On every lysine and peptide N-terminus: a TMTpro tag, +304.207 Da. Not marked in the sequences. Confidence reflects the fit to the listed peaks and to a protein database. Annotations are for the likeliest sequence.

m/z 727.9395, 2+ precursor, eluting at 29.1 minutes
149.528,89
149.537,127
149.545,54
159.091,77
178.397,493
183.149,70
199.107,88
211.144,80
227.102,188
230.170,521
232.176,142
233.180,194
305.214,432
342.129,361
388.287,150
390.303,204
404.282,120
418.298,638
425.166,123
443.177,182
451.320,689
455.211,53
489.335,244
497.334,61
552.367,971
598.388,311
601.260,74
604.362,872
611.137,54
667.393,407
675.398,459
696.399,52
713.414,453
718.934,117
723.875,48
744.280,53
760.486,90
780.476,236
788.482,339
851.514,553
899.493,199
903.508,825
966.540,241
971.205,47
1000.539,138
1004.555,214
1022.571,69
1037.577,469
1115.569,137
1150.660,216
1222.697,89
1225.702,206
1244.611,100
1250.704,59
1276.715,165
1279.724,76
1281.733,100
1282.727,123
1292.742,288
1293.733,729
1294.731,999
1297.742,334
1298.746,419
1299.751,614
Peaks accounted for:
mz,ion
305.214,whole tag
390.303,a1
418.298,b1
451.320,y1
489.335,b2
552.367,y2
604.362,b3
667.393,y3
675.398,b4
718.934,precursor-H2O++
760.486,a5
780.476,y4
788.482,b5
851.514,y5
903.508,b6
966.540,y6
1004.555,b7
1037.577,y7
Matches:
1. LADALDTK, probability 99%
Monoisotopic mass: 1453.8637 Da | Intensity explained: 46% | Cleavages seen: 7 of 7 | From protein: cAMP-dependent protein kinase regulatory subunit (BCY1, P07278) | Location: 314-321 | Observed mass: 1453.864 Da | Residues the ladder does not order: none

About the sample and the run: The analysed material came from Saccharomyces cerevisiae. Cells harvested by centrifugation, rinsed with 20% TCA, digested, TMT-labelled and multiplexed; proteome and phosphopeptide-enriched fractions analysed on Orbitrap Fusion Lumos and Orbitrap Eclipse. Sample details: strain: W303; material: cells; genotype: wild type; medium: YEPD (yeast extract, peptone, glucose); method: TMT isobaric labelling. Protease: trypsin. Fragmented using HCD.